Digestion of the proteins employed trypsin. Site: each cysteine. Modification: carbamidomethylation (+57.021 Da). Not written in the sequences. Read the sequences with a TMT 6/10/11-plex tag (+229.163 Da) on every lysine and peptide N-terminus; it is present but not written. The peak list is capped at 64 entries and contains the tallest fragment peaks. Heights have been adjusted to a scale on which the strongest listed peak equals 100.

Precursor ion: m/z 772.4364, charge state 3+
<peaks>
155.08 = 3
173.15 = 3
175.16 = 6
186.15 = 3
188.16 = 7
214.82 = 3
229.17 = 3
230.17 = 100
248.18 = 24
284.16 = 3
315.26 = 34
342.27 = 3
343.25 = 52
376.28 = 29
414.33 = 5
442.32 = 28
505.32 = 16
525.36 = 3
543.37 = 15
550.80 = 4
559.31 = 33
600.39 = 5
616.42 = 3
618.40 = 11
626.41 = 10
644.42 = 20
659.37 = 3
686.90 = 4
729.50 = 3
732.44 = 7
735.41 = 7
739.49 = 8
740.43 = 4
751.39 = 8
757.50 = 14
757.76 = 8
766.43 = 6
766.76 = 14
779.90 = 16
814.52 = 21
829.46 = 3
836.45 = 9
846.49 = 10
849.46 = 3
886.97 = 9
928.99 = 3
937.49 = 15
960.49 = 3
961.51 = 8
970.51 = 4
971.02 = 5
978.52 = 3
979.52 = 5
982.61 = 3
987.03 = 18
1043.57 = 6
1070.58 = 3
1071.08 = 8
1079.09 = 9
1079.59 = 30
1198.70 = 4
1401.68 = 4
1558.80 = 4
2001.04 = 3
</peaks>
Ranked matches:
1. IVTTLGPATDRDNNLEK: high
PTMs: only the fixed ones | Molecular formula: C94[13C]8H173N25[15N]2O33 | Monoisotopic mass: 2314.2898 Da | Mass error: -1.1 ppm | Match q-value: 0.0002 | Stretches of unproven order: P7-A8, T9-D10
Fragment assignments: y1 (376.28), y2 (505.32), y3 (618.40), y4 (732.44), y5 (846.49), y6 (961.51), y7²⁺ (559.31), y11²⁺ (751.39), y12 (1558.80), y12²⁺ (779.90), y13²⁺ (836.45), y14²⁺ (886.97), y15²⁺ (937.49), y16²⁺ (987.03), b1 (343.25), b2 (442.32), b3 (543.37), b4 (644.42), b5 (757.50), b6 (814.52), b8 (982.61), b10 (1198.70), b12²⁺ (735.41), b14²⁺ (849.46), b16²⁺ (970.51), y3-H2O (600.39), y5-NH3 (829.46), y7-NH3²⁺ (550.80), y15-NH3²⁺ (928.99), y16-NH3²⁺ (978.52), b3-H2O (525.36), b4-H2O (626.41), b5-H2O (739.49), a1 (315.26), a2 (414.33), a4 (616.42), a5 (729.50), prec-H2O³⁺ (766.43), prec-NH3³⁺ (766.76), int. GP (155.08), cleaved tag (230.17), b16²⁺ 13C (971.02)